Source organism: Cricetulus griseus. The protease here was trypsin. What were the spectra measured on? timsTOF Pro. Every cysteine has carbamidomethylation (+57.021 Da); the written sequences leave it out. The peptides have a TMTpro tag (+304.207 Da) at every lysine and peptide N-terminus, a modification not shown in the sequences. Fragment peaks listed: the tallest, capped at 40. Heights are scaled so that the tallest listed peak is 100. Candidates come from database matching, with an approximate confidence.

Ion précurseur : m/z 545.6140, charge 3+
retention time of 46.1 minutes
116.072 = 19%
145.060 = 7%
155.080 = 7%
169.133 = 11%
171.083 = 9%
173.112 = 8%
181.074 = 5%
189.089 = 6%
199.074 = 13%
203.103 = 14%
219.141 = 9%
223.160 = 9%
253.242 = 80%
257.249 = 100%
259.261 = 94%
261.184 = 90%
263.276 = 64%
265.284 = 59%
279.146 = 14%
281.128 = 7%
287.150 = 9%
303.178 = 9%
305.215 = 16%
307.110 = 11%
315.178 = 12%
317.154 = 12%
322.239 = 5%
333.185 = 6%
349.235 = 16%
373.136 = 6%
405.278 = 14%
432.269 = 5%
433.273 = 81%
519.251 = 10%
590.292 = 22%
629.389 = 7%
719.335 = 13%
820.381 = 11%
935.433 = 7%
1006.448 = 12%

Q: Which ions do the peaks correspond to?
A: b1 at 433.273; y5 at 590.292; whole tag at 305.215; a1 at 405.278; y6 at 719.335; y9 at 1006.448; y7 at 820.381; y4 at 519.251; y2 at 303.178; b3 at 629.389

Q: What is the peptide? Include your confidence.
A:
1. QPVADTEASEQR: 99%

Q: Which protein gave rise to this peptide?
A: Nucleoporin NUP188 (LOC100753702, A0A8C2MUP0), residues 1611 to 1622 (other genes whose proteins hold it: 1).

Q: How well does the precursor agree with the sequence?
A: The computed m/z is 545.6150; the error is therefore -1.9 ppm.

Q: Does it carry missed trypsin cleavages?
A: Count: 0.

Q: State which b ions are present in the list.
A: b1 and b3.